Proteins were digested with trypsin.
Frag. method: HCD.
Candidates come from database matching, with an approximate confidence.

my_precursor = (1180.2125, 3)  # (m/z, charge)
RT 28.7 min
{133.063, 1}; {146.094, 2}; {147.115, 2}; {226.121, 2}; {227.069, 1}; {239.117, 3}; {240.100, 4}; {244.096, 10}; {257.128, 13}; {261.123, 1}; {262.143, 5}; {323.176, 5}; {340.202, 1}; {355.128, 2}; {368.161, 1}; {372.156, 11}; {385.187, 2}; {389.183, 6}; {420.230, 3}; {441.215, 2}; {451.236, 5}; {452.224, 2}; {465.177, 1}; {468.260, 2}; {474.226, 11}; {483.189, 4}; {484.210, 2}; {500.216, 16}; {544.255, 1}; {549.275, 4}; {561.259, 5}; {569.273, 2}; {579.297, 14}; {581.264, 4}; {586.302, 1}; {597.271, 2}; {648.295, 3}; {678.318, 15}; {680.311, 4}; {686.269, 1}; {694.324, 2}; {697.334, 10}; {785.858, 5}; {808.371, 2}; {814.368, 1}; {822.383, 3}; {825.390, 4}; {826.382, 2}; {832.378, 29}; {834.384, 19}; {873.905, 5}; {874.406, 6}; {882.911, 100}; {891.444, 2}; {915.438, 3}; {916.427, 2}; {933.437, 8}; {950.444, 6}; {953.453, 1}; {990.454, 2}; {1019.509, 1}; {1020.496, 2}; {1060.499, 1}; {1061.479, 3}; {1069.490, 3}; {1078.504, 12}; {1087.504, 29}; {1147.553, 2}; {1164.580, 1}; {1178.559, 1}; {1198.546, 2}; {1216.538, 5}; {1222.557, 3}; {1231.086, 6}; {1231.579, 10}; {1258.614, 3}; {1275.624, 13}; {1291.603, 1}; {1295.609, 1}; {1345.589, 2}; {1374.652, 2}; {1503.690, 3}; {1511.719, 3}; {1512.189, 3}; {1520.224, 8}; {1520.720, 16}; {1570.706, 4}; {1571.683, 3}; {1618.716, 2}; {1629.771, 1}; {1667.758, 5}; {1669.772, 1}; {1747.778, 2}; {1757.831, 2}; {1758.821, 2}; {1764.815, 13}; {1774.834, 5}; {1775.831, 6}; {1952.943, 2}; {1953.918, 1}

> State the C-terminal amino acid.
Lysine, symbol K.

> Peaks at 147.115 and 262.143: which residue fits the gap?
It works out to 115.028, which fits aspartate (D) (residue mass 115.027).

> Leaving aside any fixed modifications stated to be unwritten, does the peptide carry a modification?
No, none.

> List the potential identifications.
DQQQPPQQQPSQQQQPPPQEEPGTPSSSPDDK
Posterior probability: 0.99

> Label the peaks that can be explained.
147.115,y1
226.121,QP internal
227.069,b2-NH3
244.096,b2
257.128,QQ internal
262.143,y2
323.176,QPP internal
355.128,b3-NH3
372.156,b3
385.187,QQQ internal
420.230,QPPP internal
441.215,QQPS internal
451.236,QQPP internal
474.226,y4
483.189,b4-NH3
484.210,PQEE internal
500.216,b4
544.255,y11 2+
549.275,PPPQE internal
561.259,y5
569.273,a5
579.297,PPQQQ internal
581.264,PPQEE internal
597.271,b5
648.295,y6
678.318,PPPQEE internal
694.324,b6
697.334,PSQQQQ internal
785.858,y15 2+
814.368,y8-H2O
822.383,b7
832.378,y8
834.384,y16 2+
873.905,y17-H2O 2+
874.406,y17-H2O 2+ isotope
882.911,y17 2+
950.444,b8
990.454,y10
1060.499,b9-H2O
1061.479,b9-NH3
1069.490,y11-H2O
1078.504,b9
1087.504,y11
1198.546,y12-H2O
1216.538,y12
1222.557,y23-NH3 2+
1231.086,y23 2+
1231.579,y23 2+ isotope
1345.589,y13
1511.719,y28-NH3 2+
1520.224,y28 2+
1520.720,y28 2+ isotope
1570.706,y15
1667.758,y16
1747.778,y17-NH3
1764.815,y17
1774.834,b15
1775.831,b15 isotope

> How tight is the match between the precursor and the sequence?
The deviation from the calculated m/z of 1180.2033 is +7.8 ppm.

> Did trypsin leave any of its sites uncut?
Missed sites: 0.

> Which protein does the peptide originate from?
Kelch-like protein 14 (KLHL14, Q9P2G3), residues 83 to 114.

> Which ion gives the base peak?
It is y17 2+ at m/z 882.911: the last 17 residues (PPPQEEPGTPSSSPDDK), charge 2+.